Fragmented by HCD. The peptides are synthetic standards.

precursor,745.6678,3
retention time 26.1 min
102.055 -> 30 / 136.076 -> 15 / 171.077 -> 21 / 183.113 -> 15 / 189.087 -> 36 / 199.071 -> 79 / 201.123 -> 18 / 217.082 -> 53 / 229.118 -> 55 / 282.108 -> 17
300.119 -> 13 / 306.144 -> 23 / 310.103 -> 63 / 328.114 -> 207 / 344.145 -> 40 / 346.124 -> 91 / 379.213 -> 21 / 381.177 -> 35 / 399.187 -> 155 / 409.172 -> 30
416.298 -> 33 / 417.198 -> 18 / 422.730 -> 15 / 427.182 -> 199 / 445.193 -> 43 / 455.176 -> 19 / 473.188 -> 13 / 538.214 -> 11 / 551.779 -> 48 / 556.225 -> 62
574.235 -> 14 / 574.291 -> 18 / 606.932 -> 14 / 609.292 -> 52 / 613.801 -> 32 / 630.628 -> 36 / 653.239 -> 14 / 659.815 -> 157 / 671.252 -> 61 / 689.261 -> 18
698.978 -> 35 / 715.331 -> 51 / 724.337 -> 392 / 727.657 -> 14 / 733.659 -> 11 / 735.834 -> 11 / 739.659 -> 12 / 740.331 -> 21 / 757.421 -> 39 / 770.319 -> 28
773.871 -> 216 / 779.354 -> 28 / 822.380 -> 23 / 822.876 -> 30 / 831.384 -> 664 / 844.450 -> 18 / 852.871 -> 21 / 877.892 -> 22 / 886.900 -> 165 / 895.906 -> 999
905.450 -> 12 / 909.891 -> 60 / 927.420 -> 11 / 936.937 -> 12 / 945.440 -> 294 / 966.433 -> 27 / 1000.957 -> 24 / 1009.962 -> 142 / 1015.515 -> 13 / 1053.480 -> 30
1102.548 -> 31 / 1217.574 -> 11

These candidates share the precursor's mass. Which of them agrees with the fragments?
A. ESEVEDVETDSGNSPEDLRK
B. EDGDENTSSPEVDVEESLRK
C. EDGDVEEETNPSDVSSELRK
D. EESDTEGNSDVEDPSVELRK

The answer is A, ESEVEDVETDSGNSPEDLRK. The number of matched b and y ions is 23 for A, 2 for B, 2 for C and 4 for D.

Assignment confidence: confident, 99%
Assigned peaks: 102.06 = a_1, 189.09 = a_2, 199.07 = b_2-H2O, 201.12 = int EV-CO, 217.08 = b_2, 229.12 = int EV, 328.11 = b_3-H2O, 344.15 = int VED, 346.12 = b_3, 379.21 = y_6^2+, 416.30 = y_3, 417.20 = a_4, 422.73 = y_7^2+, 427.18 = b_4-H2O, 445.19 = b_4, 473.19 = int EVED, 551.78 = y_10^2+, 556.23 = b_5-H2O, 574.24 = b_5, 609.29 = y_11^2+, 630.63 = y_17^3+, 659.82 = y_12^2+, 671.25 = b_6-H2O, 689.26 = b_6, 715.33 = y_13-H2O^2+, 724.34 = y_13^2+, 739.66 = p-H2O^3+, 757.42 = y_6, 770.32 = b_7-H2O, 773.87 = y_14^2+, 822.38 = y_15-H2O^2+, 822.88 = y_15-NH3^2+, 831.38 = y_15^2+, 844.45 = y_7, 886.90 = y_16-H2O^2+, 895.91 = y_16^2+, 945.44 = y_17^2+, 1000.96 = y_18-H2O^2+, 1009.96 = y_18^2+, 1015.52 = y_9, 1053.48 = y_19^2+, 1102.55 = y_10, 1217.57 = y_11